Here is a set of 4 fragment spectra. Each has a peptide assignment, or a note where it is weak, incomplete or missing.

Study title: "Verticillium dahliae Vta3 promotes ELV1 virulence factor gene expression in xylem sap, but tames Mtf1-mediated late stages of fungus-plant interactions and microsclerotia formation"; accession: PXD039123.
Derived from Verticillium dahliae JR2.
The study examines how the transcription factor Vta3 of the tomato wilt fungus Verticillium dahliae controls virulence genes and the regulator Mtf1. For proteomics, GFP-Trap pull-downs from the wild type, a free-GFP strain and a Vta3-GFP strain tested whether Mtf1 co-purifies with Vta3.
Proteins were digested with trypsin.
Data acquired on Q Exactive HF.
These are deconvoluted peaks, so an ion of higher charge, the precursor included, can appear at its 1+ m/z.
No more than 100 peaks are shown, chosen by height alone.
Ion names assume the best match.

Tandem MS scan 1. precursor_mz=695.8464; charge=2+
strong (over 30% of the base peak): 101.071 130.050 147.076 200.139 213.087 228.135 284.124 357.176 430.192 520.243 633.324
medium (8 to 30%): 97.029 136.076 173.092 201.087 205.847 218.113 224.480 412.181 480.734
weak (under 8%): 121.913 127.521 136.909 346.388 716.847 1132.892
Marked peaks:
* 101.071 = a1
* 130.050 = y1-NH3
* 136.076 = imm Y
* 147.076 = y1
* 200.139 = a2
* 201.087 = y2-NH3
* 213.087 = int PD
* 218.113 = y2
* 228.135 = b2
* 284.124 = int PDA
* 357.176 = b3
* 412.181 = y4-H2O
* 430.192 = y4
* 520.243 = b4
* 633.324 = b5
Proposed peptides:
1. (+57.02)-AVEYILSQPDAQ, probability 0.75
Precursor neutral mass: 1389.678 Da

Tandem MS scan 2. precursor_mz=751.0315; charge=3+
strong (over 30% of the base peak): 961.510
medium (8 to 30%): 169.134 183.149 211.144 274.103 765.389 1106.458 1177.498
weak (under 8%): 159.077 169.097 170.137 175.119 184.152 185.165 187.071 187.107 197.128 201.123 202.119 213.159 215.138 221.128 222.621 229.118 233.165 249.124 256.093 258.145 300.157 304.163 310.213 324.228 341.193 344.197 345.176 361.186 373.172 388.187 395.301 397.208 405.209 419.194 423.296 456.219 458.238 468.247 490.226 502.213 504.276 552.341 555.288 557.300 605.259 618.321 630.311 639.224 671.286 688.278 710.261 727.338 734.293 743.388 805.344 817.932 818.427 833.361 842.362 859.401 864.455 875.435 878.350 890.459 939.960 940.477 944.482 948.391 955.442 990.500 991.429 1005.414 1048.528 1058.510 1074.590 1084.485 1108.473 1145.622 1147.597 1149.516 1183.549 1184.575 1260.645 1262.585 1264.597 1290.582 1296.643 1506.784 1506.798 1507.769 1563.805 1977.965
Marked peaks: -
Proposed peptides: unassigned
Precursor neutral mass: 2250.073 Da

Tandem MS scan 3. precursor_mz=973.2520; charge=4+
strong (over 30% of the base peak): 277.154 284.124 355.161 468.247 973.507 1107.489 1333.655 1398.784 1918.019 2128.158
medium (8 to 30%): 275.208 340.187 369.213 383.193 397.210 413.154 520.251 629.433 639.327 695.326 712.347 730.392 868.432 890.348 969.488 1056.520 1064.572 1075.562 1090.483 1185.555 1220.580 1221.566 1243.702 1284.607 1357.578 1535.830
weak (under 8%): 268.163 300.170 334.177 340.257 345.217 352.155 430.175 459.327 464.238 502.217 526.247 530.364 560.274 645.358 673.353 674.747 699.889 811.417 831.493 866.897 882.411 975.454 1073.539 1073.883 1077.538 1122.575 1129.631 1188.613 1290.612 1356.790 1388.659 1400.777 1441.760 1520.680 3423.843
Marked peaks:
* 268.163 = int LGP
* 275.208 = y2
* 277.154 = b2
* 284.124 = int GPE
* 300.170 = int LW
* 334.177 = b3
* 340.187 = int PEI
* 383.193 = int PAVD
* 459.327 = y4
* 520.251 = int PAVDH
* 530.364 = y5
* 560.274 = b5
* 629.433 = y6
* 645.358 = a6
* 673.353 = b6
* 699.889 = y13++
* 831.493 = y8
* 1064.572 = y20++
* 1075.562 = y10
* 1107.489 = b10
* 1220.580 = b11
* 1333.655 = b12
* 1398.784 = y13
* 1535.830 = y14
* 1918.019 = y18
* 2128.158 = y20
Proposed peptides:
1. YLGPEIPAEDLLWQDPIPAVDHPLIDESDVAALKK, carrying a sodium ion in place of a proton (+21.982 Da) at an undetermined site, probability 0.90
Precursor neutral mass: 3888.979 Da

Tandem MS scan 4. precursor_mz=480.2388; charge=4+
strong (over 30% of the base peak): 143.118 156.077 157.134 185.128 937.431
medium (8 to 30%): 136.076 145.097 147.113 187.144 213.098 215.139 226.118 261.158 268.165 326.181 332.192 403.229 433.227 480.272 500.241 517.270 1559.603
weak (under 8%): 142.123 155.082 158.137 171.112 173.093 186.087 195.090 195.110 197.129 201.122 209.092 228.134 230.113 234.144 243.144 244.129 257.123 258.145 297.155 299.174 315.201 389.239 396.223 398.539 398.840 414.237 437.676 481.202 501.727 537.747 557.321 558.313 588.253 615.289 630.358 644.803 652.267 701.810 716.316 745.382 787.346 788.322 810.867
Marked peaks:
* 143.118 = int GI-CO
* 145.097 = int TA-CO
* 147.113 = y1
* 155.082 = int TA-H2O
* 157.134 = a2
* 158.137 = a2 13C
* 171.112 = int GI
* 173.093 = int TA
* 185.128 = b2
* 186.087 = int NA
* 187.144 = int IT-CO
* 197.129 = int IT-H2O
* 215.139 = int IT
* 228.134 = int LN
* 230.113 = int TAG
* 243.144 = y2-H2O
* 244.129 = y2-NH3
* 257.123 = int NAA
* 258.145 = int IGS
* 261.158 = y2
* 299.174 = int LNA
* 332.192 = y3
* 403.229 = y4
* 500.241 = y5-NH3
* 517.270 = y5
* 537.747 = b11++
* 630.358 = y6
* 644.803 = b13++
* 716.316 = y14-NH3++
* 745.382 = y7
* 810.867 = y16++
* 937.431 = b10
Proposed peptides:
1. IAITAGIGSDHVDLNAANK plus a calcium ion in place of two protons (+37.947 Da), site not determined, probability 0.90
Precursor neutral mass: 1916.926 Da